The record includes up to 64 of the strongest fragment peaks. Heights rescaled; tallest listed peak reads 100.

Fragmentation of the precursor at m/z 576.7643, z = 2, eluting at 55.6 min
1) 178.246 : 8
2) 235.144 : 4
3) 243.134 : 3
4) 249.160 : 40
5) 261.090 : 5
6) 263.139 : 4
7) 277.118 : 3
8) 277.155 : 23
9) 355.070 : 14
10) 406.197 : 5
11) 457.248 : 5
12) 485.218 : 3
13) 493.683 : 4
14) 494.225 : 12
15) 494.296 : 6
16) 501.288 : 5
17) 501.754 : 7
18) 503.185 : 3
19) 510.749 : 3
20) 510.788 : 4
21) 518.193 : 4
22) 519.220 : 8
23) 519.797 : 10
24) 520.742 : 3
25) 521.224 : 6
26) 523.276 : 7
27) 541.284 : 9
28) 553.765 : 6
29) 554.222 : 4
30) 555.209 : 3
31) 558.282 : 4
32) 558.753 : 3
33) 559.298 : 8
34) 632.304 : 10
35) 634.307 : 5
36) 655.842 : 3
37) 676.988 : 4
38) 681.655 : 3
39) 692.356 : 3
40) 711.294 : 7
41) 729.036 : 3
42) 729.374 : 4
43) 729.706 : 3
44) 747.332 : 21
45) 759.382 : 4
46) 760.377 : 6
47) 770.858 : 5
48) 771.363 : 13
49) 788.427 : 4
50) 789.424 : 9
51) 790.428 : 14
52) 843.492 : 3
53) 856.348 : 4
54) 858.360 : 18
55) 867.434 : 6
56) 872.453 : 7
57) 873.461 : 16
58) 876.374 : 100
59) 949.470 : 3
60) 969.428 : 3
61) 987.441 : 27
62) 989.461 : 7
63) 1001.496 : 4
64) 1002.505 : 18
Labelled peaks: y7 = 876.374, a2 = 249.160, b8 = 987.441, b2 = 277.155, y6 = 747.332, y7-H2O = 858.360, b6 = 771.363, b8²⁺ = 494.225, y5 = 632.304, y4 = 519.220, y8 = 989.461, b4 = 521.224, b5 = 634.307, b3 = 406.197, b8-H2O²⁺ = 485.218, int(LE) = 243.134, y2-H2O = 277.118, b8-H2O = 969.428
Likeliest peptide: YLEDLHSEF [99%]
Calculated mass: 1151.5135 Da
Share of listed intensity explained: 54%
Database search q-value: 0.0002
Source protein: Vesicle-trafficking protein SEC22b (SEC22B, O75396)
Protein positions: 87-95
Protein's organism: Homo sapiens

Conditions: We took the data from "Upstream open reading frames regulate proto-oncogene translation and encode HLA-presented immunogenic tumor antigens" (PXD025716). The sample is from Homo sapiens. Recorded for this sample: material: CD34-enriched hematopoietic progenitor cells from mobilized blood; clinical group: benign (no hematological malignancy); extract: HLA class I peptides (W6/32 immunoaffinity); method: nano-LC-MS/MS, Orbitrap Fusion Lumos, CID, positive. There was no protease digestion in this experiment. Fragmentation type: CID.